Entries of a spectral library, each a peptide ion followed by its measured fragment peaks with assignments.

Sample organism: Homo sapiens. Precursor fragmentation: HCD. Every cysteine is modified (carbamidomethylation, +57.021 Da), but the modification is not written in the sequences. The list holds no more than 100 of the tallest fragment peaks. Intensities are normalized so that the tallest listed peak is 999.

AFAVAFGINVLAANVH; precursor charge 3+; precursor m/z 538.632
peak_mz 1007.570, intensity 72, label y10
peak_mz 990.534, intensity 110, label b10
peak_mz 891.474, intensity 124, label b9
peak_mz 874.454, intensity 38, label b9-NH3
peak_mz 837.460, intensity 233, label y8
peak_mz 820.433, intensity 35, label y8-NH3
peak_mz 778.422, intensity 32
peak_mz 777.432, intensity 73, label b8
peak_mz 772.432, intensity 56
peak_mz 723.416, intensity 113, label y7
peak_mz 715.416, intensity 17
peak_mz 702.394, intensity 17
peak_mz 701.399, intensity 39
peak_mz 682.389, intensity 34
peak_mz 673.367, intensity 33
peak_mz 670.392, intensity 19
peak_mz 664.346, intensity 109, label b7
peak_mz 636.355, intensity 30, label a7
peak_mz 624.347, intensity 794, label y6
peak_mz 607.323, intensity 138, label b6
peak_mz 606.337, intensity 35
peak_mz 602.331, intensity 95
peak_mz 599.356, intensity 35
peak_mz 585.309, intensity 41
peak_mz 579.329, intensity 49, label a6
peak_mz 568.343, intensity 33
peak_mz 565.278, intensity 32
peak_mz 562.305, intensity 47
peak_mz 559.324, intensity 31
peak_mz 557.309, intensity 32
peak_mz 536.289, intensity 18
peak_mz 531.287, intensity 55
peak_mz 521.140, intensity 39
peak_mz 517.277, intensity 38
peak_mz 514.269, intensity 36
peak_mz 511.263, intensity 999, label y5
peak_mz 508.256, intensity 17
peak_mz 505.106, intensity 110
peak_mz 503.260, intensity 68
peak_mz 494.244, intensity 35
peak_mz 493.250, intensity 27
peak_mz 491.262, intensity 33
peak_mz 480.277, intensity 17
peak_mz 469.276, intensity 138
peak_mz 460.253, intensity 133, label b5
peak_mz 458.242, intensity 39
peak_mz 452.243, intensity 64
peak_mz 446.244, intensity 28
peak_mz 441.284, intensity 27
peak_mz 440.226, intensity 496, label y4
peak_mz 432.264, intensity 50, label a5
peak_mz 432.223, intensity 46, label internal FGIN
peak_mz 424.256, intensity 50
peak_mz 417.035, intensity 114
peak_mz 415.235, intensity 38
peak_mz 398.240, intensity 44, label internal NVLA
peak_mz 389.219, intensity 190, label b4
peak_mz 384.224, intensity 62, label internal GINV
peak_mz 370.199, intensity 35
peak_mz 369.188, intensity 153, label y3
peak_mz 367.015, intensity 47
peak_mz 361.225, intensity 195, label a4
peak_mz 361.186, intensity 102
peak_mz 361.027, intensity 19
peak_mz 356.232, intensity 20
peak_mz 356.193, intensity 156, label internal AANV
peak_mz 344.197, intensity 66
peak_mz 328.199, intensity 134
peak_mz 327.203, intensity 51, label internal INV
peak_mz 318.181, intensity 44, label internal FAV
peak_mz 313.188, intensity 36
peak_mz 301.060, intensity 325
peak_mz 299.062, intensity 278
peak_mz 290.183, intensity 18
peak_mz 290.150, intensity 523, label b3
peak_mz 285.156, intensity 130, label internal GIN
peak_mz 283.049, intensity 105
peak_mz 281.051, intensity 90
peak_mz 276.135, intensity 81, label internal AFG
peak_mz 273.161, intensity 45
peak_mz 257.125, intensity 106, label internal AAN
peak_mz 255.146, intensity 170, label y2
peak_mz 245.128, intensity 43
peak_mz 242.150, intensity 84, label internal AVA
peak_mz 228.134, intensity 42, label internal IN
peak_mz 219.113, intensity 594, label b2
peak_mz 214.120, intensity 72, label internal NV
peak_mz 191.118, intensity 707, label a2
peak_mz 186.123, intensity 172, label internal NV-CO
peak_mz 186.088, intensity 35, label internal AN
peak_mz 185.165, intensity 35
peak_mz 185.129, intensity 61, label internal LA
peak_mz 171.113, intensity 91, label internal AV
peak_mz 157.134, intensity 45, label internal LA-CO
peak_mz 156.077, intensity 603, label y1
peak_mz 149.045, intensity 43
peak_mz 143.118, intensity 131, label internal AV-CO
peak_mz 120.081, intensity 512, label F immonium
peak_mz 120.073, intensity 18
peak_mz 110.072, intensity 134, label H immonium
Est. probability: 99%

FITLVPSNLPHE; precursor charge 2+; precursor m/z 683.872
peak_mz 1106.585, intensity 130, label y10
peak_mz 1005.535, intensity 51, label y9
peak_mz 965.490, intensity 16
peak_mz 917.469, intensity 24
peak_mz 892.455, intensity 158, label y8
peak_mz 875.422, intensity 13, label y8-NH3
peak_mz 846.438, intensity 21
peak_mz 793.383, intensity 999, label y7
peak_mz 776.362, intensity 46, label y7-NH3
peak_mz 775.371, intensity 56, label y7-H2O
peak_mz 747.372, intensity 23
peak_mz 732.397, intensity 15
peak_mz 725.417, intensity 16
peak_mz 712.361, intensity 15
peak_mz 707.307, intensity 20
peak_mz 696.330, intensity 45, label y6
peak_mz 672.369, intensity 19
peak_mz 664.373, intensity 24
peak_mz 646.331, intensity 63, label internal PSNLPH
peak_mz 618.338, intensity 15
peak_mz 609.296, intensity 34, label y5
peak_mz 574.361, intensity 32, label b5
peak_mz 556.348, intensity 39, label b5-H2O
peak_mz 546.364, intensity 37, label a5
peak_mz 529.343, intensity 17
peak_mz 528.357, intensity 20
peak_mz 511.278, intensity 25
peak_mz 509.271, intensity 46, label internal PSNLP
peak_mz 495.256, intensity 39, label y4
peak_mz 481.273, intensity 27
peak_mz 475.291, intensity 83, label b4
peak_mz 461.277, intensity 94
peak_mz 457.281, intensity 237, label b4-H2O
peak_mz 447.295, intensity 58, label a4
peak_mz 446.729, intensity 24, label y8++
peak_mz 443.264, intensity 64
peak_mz 433.279, intensity 21
peak_mz 431.264, intensity 21
peak_mz 430.283, intensity 23
peak_mz 429.287, intensity 60
peak_mz 427.291, intensity 19, label internal ITLV
peak_mz 416.254, intensity 20
peak_mz 412.218, intensity 87, label internal PSNL
peak_mz 399.296, intensity 15
peak_mz 397.195, intensity 93, label y7++
peak_mz 384.223, intensity 63
peak_mz 382.271, intensity 17
peak_mz 382.172, intensity 773, label y3
peak_mz 365.171, intensity 15
peak_mz 364.161, intensity 52, label y3-H2O
peak_mz 362.207, intensity 345, label b3
peak_mz 360.228, intensity 21
peak_mz 344.197, intensity 347, label b3-H2O
peak_mz 328.225, intensity 18, label internal ITL
peak_mz 318.181, intensity 39
peak_mz 315.207, intensity 48
peak_mz 314.207, intensity 133, label internal TLV
peak_mz 310.212, intensity 55, label internal LVP
peak_mz 299.135, intensity 88, label internal PSN
peak_mz 296.196, intensity 22, label internal TLV-H2O
peak_mz 295.103, intensity 25
peak_mz 287.212, intensity 17
peak_mz 285.119, intensity 121, label y2
peak_mz 281.124, intensity 19, label internal PSN-H2O
peak_mz 277.154, intensity 15
peak_mz 269.186, intensity 15
peak_mz 261.160, intensity 276, label b2
peak_mz 247.144, intensity 41
peak_mz 243.108, intensity 15
peak_mz 235.119, intensity 189, label internal PH
peak_mz 233.165, intensity 456, label a2
peak_mz 228.134, intensity 32, label internal NL
peak_mz 219.148, intensity 15
peak_mz 215.139, intensity 292, label internal IT
peak_mz 207.123, intensity 20, label internal PH-CO
peak_mz 200.139, intensity 14, label internal NL-CO
peak_mz 197.128, intensity 42, label internal VP
peak_mz 187.144, intensity 136, label internal IT-CO
peak_mz 185.165, intensity 18
peak_mz 175.119, intensity 38
peak_mz 166.060, intensity 20
peak_mz 136.075, intensity 17
peak_mz 122.081, intensity 35
peak_mz 120.081, intensity 316, label F immonium
peak_mz 110.071, intensity 60, label H immonium
peak_mz 104.053, intensity 14
peak_mz 103.054, intensity 13
peak_mz 101.071, intensity 24
Est. probability: 99%

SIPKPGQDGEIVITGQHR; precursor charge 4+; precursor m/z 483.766
peak_mz 1224.647, intensity 12, label y11
peak_mz 1109.600, intensity 43, label y10
peak_mz 1021.534, intensity 102
peak_mz 924.533, intensity 30
peak_mz 923.456, intensity 58
peak_mz 922.466, intensity 158
peak_mz 909.471, intensity 14
peak_mz 818.450, intensity 29
peak_mz 810.473, intensity 178, label y7
peak_mz 809.385, intensity 141
peak_mz 800.430, intensity 30
peak_mz 796.387, intensity 56
peak_mz 754.028, intensity 12
peak_mz 753.890, intensity 382, label y14++
peak_mz 745.386, intensity 35, label y14-NH3++
peak_mz 744.886, intensity 33, label y14-H2O++
peak_mz 711.393, intensity 387, label y6
peak_mz 705.866, intensity 24
peak_mz 705.361, intensity 12, label y13++
peak_mz 697.316, intensity 69
peak_mz 694.375, intensity 12, label y6-NH3
peak_mz 689.393, intensity 107
peak_mz 688.392, intensity 30
peak_mz 669.331, intensity 28
peak_mz 623.323, intensity 23, label internal PKPGQD
peak_mz 598.309, intensity 469, label y5
peak_mz 584.233, intensity 79, label internal PGQDGE
peak_mz 581.285, intensity 13, label y5-NH3
peak_mz 577.978, intensity 65, label y16+++
peak_mz 566.228, intensity 11
peak_mz 560.352, intensity 14
peak_mz 545.630, intensity 22, label y15+++
peak_mz 519.291, intensity 28
peak_mz 511.270, intensity 44
peak_mz 508.289, intensity 11, label internal PKPGQ
peak_mz 502.931, intensity 37, label y14+++
peak_mz 502.767, intensity 13
peak_mz 497.261, intensity 205, label y4
peak_mz 474.755, intensity 13
peak_mz 474.254, intensity 12
peak_mz 461.738, intensity 74
peak_mz 453.227, intensity 29
peak_mz 447.742, intensity 36
peak_mz 445.574, intensity 10
peak_mz 440.237, intensity 28, label y3
peak_mz 433.986, intensity 23, label y16++++ 13C
peak_mz 433.736, intensity 25, label y16++++
peak_mz 420.222, intensity 32
peak_mz 406.236, intensity 22
peak_mz 405.740, intensity 12, label y7++
peak_mz 405.197, intensity 80
peak_mz 400.226, intensity 14
peak_mz 398.169, intensity 69, label internal PGQD
peak_mz 396.683, intensity 11
peak_mz 356.201, intensity 62, label y6++
peak_mz 331.235, intensity 11
peak_mz 312.180, intensity 31, label y2
peak_mz 302.101, intensity 12, label internal DGE
peak_mz 299.658, intensity 47, label y5++
peak_mz 283.142, intensity 30, label internal PGQ
peak_mz 276.137, intensity 44
peak_mz 226.156, intensity 185, label internal PK
peak_mz 213.161, intensity 11, label internal IV
peak_mz 201.124, intensity 151, label b2
peak_mz 187.073, intensity 10, label internal GE
peak_mz 185.165, intensity 43, label internal IV-CO
peak_mz 175.120, intensity 48, label y1
peak_mz 173.129, intensity 999, label a2
peak_mz 165.103, intensity 29
peak_mz 129.103, intensity 314
peak_mz 128.108, intensity 63
peak_mz 120.082, intensity 122
peak_mz 110.073, intensity 13, label H immonium
Est. probability: 99%

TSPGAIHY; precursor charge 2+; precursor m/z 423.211
peak_mz 682.342, intensity 40
peak_mz 662.375, intensity 12
peak_mz 659.369, intensity 68
peak_mz 657.338, intensity 444, label y6
peak_mz 639.328, intensity 28
peak_mz 618.286, intensity 25
peak_mz 560.286, intensity 274, label y5
peak_mz 546.291, intensity 45
peak_mz 503.263, intensity 57, label y4
peak_mz 496.265, intensity 124
peak_mz 494.275, intensity 42
peak_mz 489.281, intensity 13
peak_mz 476.264, intensity 215, label internal PGAIH
peak_mz 474.270, intensity 16
peak_mz 448.269, intensity 73
peak_mz 432.224, intensity 41, label y3
peak_mz 414.719, intensity 21
peak_mz 399.886, intensity 15
peak_mz 392.194, intensity 69
peak_mz 379.210, intensity 52, label internal GAIH
peak_mz 372.688, intensity 27, label y7++
peak_mz 351.216, intensity 19
peak_mz 339.205, intensity 60, label internal PGAI
peak_mz 329.173, intensity 999, label y6++
peak_mz 322.191, intensity 12, label internal AIH
peak_mz 322.156, intensity 40
peak_mz 319.141, intensity 306, label y2
peak_mz 311.209, intensity 62
peak_mz 301.130, intensity 35, label y2-H2O
peak_mz 272.175, intensity 52
peak_mz 255.149, intensity 23
peak_mz 251.152, intensity 24, label internal IH
peak_mz 247.641, intensity 32
peak_mz 238.635, intensity 157
peak_mz 235.120, intensity 13
peak_mz 226.120, intensity 74, label internal PGA
peak_mz 224.638, intensity 78
peak_mz 199.181, intensity 18
peak_mz 196.109, intensity 13
peak_mz 191.083, intensity 35
peak_mz 189.088, intensity 224, label b2
peak_mz 187.108, intensity 12
peak_mz 187.088, intensity 12
peak_mz 185.093, intensity 12, label internal SP
peak_mz 183.150, intensity 13
peak_mz 182.082, intensity 65, label y1
peak_mz 175.120, intensity 20
peak_mz 170.061, intensity 48
peak_mz 165.055, intensity 19
peak_mz 161.093, intensity 387, label a2
peak_mz 159.092, intensity 54
peak_mz 157.135, intensity 11
peak_mz 157.098, intensity 14, label internal SP-CO
peak_mz 156.077, intensity 12
peak_mz 155.082, intensity 34, label internal PG
peak_mz 147.114, intensity 20
peak_mz 145.061, intensity 30
peak_mz 143.082, intensity 87
peak_mz 136.076, intensity 140, label Y immonium
peak_mz 132.081, intensity 18
peak_mz 130.066, intensity 14
peak_mz 129.103, intensity 32
peak_mz 120.082, intensity 16
peak_mz 116.071, intensity 77
peak_mz 110.072, intensity 117, label H immonium
Est. probability: 99%

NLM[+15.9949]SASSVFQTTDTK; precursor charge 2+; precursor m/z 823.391
peak_mz 1271.613, intensity 843, label y12
peak_mz 1253.598, intensity 172, label y12-H2O
peak_mz 1188.597, intensity 116
peak_mz 1184.587, intensity 306, label y11
peak_mz 1113.538, intensity 999, label y10
peak_mz 1026.509, intensity 278, label y9
peak_mz 939.482, intensity 135, label y8
peak_mz 840.408, intensity 699, label y7
peak_mz 791.402, intensity 98
peak_mz 693.910, intensity 81
peak_mz 693.344, intensity 150, label y6
peak_mz 565.282, intensity 322, label y5
peak_mz 515.228, intensity 107, label b5-H2O
peak_mz 464.236, intensity 157, label y4
peak_mz 411.163, intensity 65
peak_mz 375.169, intensity 292, label b3
peak_mz 363.186, intensity 125, label y3
peak_mz 358.143, intensity 95, label b3-NH3
peak_mz 357.271, intensity 76
peak_mz 345.987, intensity 60
peak_mz 311.172, intensity 80, label b3-CH4SO
peak_mz 306.111, intensity 78, label internal M[+15.9949]SA
peak_mz 248.160, intensity 298, label y2
peak_mz 235.075, intensity 115, label internal M[+15.9949]S
peak_mz 233.358, intensity 70
peak_mz 228.156, intensity 62
peak_mz 228.134, intensity 371, label b2
peak_mz 200.139, intensity 558, label a2
peak_mz 191.174, intensity 51
peak_mz 183.113, intensity 65
peak_mz 182.212, intensity 68
peak_mz 177.664, intensity 53
peak_mz 168.112, intensity 46
peak_mz 129.102, intensity 50, label y1-H2O
Est. probability: 99%

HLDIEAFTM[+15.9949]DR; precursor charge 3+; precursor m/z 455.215
peak_mz 867.362, intensity 13, label y7-H2O
peak_mz 826.409, intensity 12, label b7
peak_mz 803.363, intensity 22
peak_mz 785.357, intensity 17
peak_mz 756.332, intensity 69, label y6
peak_mz 738.322, intensity 24, label y6-H2O
peak_mz 692.335, intensity 141, label y6-CH4SO
peak_mz 685.296, intensity 145, label y5
peak_mz 679.340, intensity 187, label b6
peak_mz 674.324, intensity 44
peak_mz 667.286, intensity 45, label y5-H2O
peak_mz 661.331, intensity 32, label b6-H2O
peak_mz 651.345, intensity 43, label a6
peak_mz 646.359, intensity 93
peak_mz 645.357, intensity 55
peak_mz 633.335, intensity 13
peak_mz 621.298, intensity 215, label y5-CH4SO
peak_mz 608.303, intensity 299, label b5
peak_mz 603.288, intensity 58
peak_mz 590.293, intensity 30, label b5-H2O
peak_mz 580.308, intensity 41, label a5
peak_mz 578.304, intensity 14
peak_mz 566.255, intensity 43
peak_mz 548.209, intensity 22
peak_mz 538.228, intensity 393, label y4
peak_mz 531.333, intensity 27
peak_mz 530.330, intensity 25
peak_mz 521.206, intensity 13, label y4-NH3
peak_mz 520.215, intensity 20, label y4-H2O
peak_mz 495.220, intensity 25
peak_mz 484.214, intensity 25
peak_mz 479.261, intensity 354, label b4
peak_mz 474.230, intensity 347, label y4-CH4SO
peak_mz 461.253, intensity 17, label b4-H2O
peak_mz 457.204, intensity 25
peak_mz 451.268, intensity 106, label a4
peak_mz 449.547, intensity 10
peak_mz 439.190, intensity 13
peak_mz 437.179, intensity 135, label y3
peak_mz 431.187, intensity 32
peak_mz 430.194, intensity 21
peak_mz 401.286, intensity 13
peak_mz 383.203, intensity 20
peak_mz 373.183, intensity 115, label y3-CH4SO
peak_mz 369.665, intensity 33, label y6-H2O++
peak_mz 366.177, intensity 292, label b3
peak_mz 358.161, intensity 12, label internal DIE
peak_mz 356.156, intensity 19
peak_mz 348.166, intensity 184, label b3-H2O
peak_mz 347.167, intensity 32
peak_mz 346.158, intensity 17
peak_mz 343.151, intensity 35, label y5++
peak_mz 338.145, intensity 10
peak_mz 334.147, intensity 46, label y5-H2O++
peak_mz 304.176, intensity 22
peak_mz 302.148, intensity 21
peak_mz 290.146, intensity 71, label y2
peak_mz 288.202, intensity 16
peak_mz 273.118, intensity 31, label y2-NH3
peak_mz 269.618, intensity 33, label y4++
peak_mz 263.103, intensity 14
peak_mz 260.613, intensity 17, label y4-H2O++
peak_mz 251.150, intensity 257, label b2
peak_mz 250.166, intensity 29
peak_mz 249.123, intensity 19, label internal FT
peak_mz 249.093, intensity 11
peak_mz 237.619, intensity 16, label y4-CH4SO++
peak_mz 235.107, intensity 121
peak_mz 228.613, intensity 35
peak_mz 226.137, intensity 30
peak_mz 223.155, intensity 159, label a2
peak_mz 221.128, intensity 26, label internal FT-CO
peak_mz 219.113, intensity 12, label internal AF
peak_mz 206.129, intensity 11
peak_mz 201.123, intensity 42
peak_mz 191.118, intensity 58, label internal AF-CO
peak_mz 186.091, intensity 10
peak_mz 178.134, intensity 40
peak_mz 176.107, intensity 23
peak_mz 175.119, intensity 239, label y1
peak_mz 175.087, intensity 26
peak_mz 170.060, intensity 10
peak_mz 159.090, intensity 17
peak_mz 158.092, intensity 30, label y1-NH3
peak_mz 155.081, intensity 11
peak_mz 138.066, intensity 15
peak_mz 136.076, intensity 11
peak_mz 130.065, intensity 27
peak_mz 130.050, intensity 42
peak_mz 120.081, intensity 999, label F immonium
peak_mz 116.071, intensity 18
peak_mz 115.087, intensity 10
peak_mz 112.087, intensity 18, label R-NH3 immonium
peak_mz 110.071, intensity 356, label H immonium
peak_mz 103.054, intensity 52
peak_mz 102.055, intensity 248, label E immonium
Est. probability: 99%